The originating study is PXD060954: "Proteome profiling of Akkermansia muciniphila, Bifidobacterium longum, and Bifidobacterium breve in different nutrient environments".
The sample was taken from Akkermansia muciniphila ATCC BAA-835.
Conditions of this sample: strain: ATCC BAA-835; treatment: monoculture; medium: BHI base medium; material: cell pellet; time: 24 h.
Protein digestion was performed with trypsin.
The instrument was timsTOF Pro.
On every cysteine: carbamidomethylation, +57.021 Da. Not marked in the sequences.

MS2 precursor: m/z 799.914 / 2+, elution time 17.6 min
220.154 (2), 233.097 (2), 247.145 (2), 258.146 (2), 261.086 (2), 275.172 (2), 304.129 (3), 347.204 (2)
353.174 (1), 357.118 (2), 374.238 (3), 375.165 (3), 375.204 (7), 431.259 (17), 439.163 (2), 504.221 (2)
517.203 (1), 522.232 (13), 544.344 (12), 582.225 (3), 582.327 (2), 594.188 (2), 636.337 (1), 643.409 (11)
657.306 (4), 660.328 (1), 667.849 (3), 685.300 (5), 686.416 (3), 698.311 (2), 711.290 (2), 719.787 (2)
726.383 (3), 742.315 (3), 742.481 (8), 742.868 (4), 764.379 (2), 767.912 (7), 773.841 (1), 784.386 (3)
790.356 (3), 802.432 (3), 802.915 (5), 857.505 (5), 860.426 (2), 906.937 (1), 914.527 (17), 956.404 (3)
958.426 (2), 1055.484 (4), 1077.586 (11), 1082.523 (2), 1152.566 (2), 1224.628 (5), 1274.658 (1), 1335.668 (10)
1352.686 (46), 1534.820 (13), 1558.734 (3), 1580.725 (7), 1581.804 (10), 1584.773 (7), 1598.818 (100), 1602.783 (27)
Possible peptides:
- FVQM[Oxidation]YGDVVLGVQK (almost certain)
Chemical formula: C73H115N17O21S; Intensity explained: 70%; Bonds covered: 12 of 13; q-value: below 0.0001; Source protein: Pyruvate, phosphate dikinase (Amuc_1974, B2UNS1); Taxon: Akkermansia muciniphila; Neutral mass: 1597.813 Da; Order not shown by the fragments: Q13-K14
Ion assignments: 247.145 -> b2; 258.146 -> y2-NH3; 275.172 -> y2; 347.204 -> a3; 374.238 -> y3; 375.204 -> b3; 431.259 -> y4; 439.163 -> int. QM[Oxidation]Y; 504.221 -> b4-H2O; 522.232 -> b4; 544.344 -> y5; 643.409 -> y6; 657.306 -> a5; 667.849 -> y12-H2O(2+); 685.300 -> b5; 726.383 -> y13(2+); 742.315 -> b6; 742.481 -> y7; 767.912 -> precursor-CH4SO(2+); 857.505 -> y8; 914.527 -> y9; 956.404 -> b8; 1055.484 -> b9; 1077.586 -> y10; 1224.628 -> y11; 1335.668 -> y12-NH3; 1352.686 -> y12; 1598.818 -> precursor